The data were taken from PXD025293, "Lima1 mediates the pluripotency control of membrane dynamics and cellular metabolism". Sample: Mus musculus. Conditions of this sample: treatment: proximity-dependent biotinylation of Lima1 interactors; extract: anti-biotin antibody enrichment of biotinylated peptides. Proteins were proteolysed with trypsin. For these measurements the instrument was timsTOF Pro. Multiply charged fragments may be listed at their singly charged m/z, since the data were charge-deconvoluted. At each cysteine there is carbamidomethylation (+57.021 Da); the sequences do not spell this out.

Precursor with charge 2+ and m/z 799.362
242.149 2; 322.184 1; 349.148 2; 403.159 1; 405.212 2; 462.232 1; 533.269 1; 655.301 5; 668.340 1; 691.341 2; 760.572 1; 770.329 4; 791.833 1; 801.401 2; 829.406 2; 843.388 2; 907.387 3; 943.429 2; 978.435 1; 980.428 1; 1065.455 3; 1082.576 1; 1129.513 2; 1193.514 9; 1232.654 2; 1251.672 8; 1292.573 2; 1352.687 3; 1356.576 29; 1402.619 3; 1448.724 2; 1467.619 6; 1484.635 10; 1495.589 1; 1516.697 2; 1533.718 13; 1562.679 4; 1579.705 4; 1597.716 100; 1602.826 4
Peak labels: 322.184 is y2+ +FR; 655.301 is y4+ +WM(+15.99); 770.329 is y5+ +D; 907.387 is y6+ +H; 1065.455 is y8+ +SA; 1193.514 is y10+ +GA; 1356.576 is y11+ +Y; 1484.635 is y12+ +Q; 242.149 is b2+ +IQ; 405.212 is b3+ +Y; 462.232 is b4+ +G; 533.269 is b5+ +A; 691.341 is b7+ +SA; 943.429 is b9+ +HD; 1129.513 is b10+ +W; 843.388 is y6-CH4SO+; 1292.573 is y11-CH4SO+; 1467.619 is y12-NH3+; 1597.716 is p+; 349.148 is internal QYG
Proposed sequence: IQYGASAHDWM(+15.99)FR
Estimated confidence: very strong
Mods: oxidation on M11
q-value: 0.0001
Protein match: Branched-chain-amino-acid aminotransferase, mitochondrial (Bcat2, O35855)
Position in protein: 380-392
Neutral mass: 1596.709 Da
Termini: one end was not made by the enzyme
Order not shown by the fragments: S6-A7, F12-R13